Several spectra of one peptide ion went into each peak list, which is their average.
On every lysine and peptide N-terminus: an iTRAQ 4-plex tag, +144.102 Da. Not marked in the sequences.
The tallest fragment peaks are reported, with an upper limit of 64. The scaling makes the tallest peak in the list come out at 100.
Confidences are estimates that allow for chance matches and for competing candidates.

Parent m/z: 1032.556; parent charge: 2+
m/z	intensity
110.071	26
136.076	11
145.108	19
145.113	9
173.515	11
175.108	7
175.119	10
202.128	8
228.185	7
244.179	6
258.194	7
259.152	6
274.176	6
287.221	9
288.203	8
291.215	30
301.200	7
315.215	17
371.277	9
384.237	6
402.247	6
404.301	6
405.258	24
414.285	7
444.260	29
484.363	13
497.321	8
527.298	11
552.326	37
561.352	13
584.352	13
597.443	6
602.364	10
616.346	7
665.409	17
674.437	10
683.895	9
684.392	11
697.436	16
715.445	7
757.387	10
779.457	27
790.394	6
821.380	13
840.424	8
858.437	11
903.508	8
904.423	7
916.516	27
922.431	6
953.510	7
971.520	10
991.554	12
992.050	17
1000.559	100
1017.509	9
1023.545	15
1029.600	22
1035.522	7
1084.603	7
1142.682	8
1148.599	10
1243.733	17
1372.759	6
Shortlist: {"GIEM[Oxidation]TETILHNIFNK": "high"}
Mods: oxidation on M4 | Theoretical neutral mass: 2063.0965 Da | Bonds covered: 13 of 14 | Order not fixed by the main ion series: M4-T5
Annotated peaks:
H immonium	110.07
whole tag	145.11
b1	202.13
a2	287.22
y1	291.22
b2	315.22
y2	405.26
b3	444.26
b4-CH4SO	527.30
y3	552.33
y4	665.41
b6-CH4SO	757.39
y5	779.46
b6	821.38
b7-CH4SO	858.44
b7-H2O	904.42
y6	916.52
b7	922.43
b8-CH4SO	971.52
p-CH4SO^2	1000.56
b8-H2O	1017.51
p-H2O^2	1023.55
y7	1029.60
b8	1035.52
b9-CH4SO	1084.60
y8	1142.68
b9	1148.60
y9	1243.73
y10	1372.76

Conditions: This one is from Plasmodium falciparum. Fragmentation mode: HCD.